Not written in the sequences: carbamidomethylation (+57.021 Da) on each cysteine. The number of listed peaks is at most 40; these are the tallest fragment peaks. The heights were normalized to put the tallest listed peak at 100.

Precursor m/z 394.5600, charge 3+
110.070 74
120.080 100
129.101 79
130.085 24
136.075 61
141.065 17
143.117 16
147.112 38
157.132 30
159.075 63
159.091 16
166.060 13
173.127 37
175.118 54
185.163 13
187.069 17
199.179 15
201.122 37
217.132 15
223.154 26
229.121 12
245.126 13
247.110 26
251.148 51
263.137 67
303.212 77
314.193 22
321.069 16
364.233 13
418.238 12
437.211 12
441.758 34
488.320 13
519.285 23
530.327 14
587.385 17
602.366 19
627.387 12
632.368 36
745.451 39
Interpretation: DALHLLTDKR, 99%
Modified residues: none; Precursor error: +1.5 ppm; Matched intensity: 36%; Bonds covered: 8 of 9; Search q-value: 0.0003
Fragment annotation: y2 = 303.212, imm H = 110.070, a2 = 159.075, y1 = 175.118, y6 = 745.451, y5 = 632.368, y7²⁺ = 441.758, y4 = 519.285, b2 = 187.069, int LHL = 364.233, y3 = 418.238, b4 = 437.211

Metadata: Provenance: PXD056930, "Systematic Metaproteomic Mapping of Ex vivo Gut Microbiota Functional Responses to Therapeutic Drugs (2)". The sample: organism: human gut metagenome; material: feces (ex vivo cultured gut microbiota). Digest: trypsin. Run on Orbitrap Exploris 480, fragmented with HCD.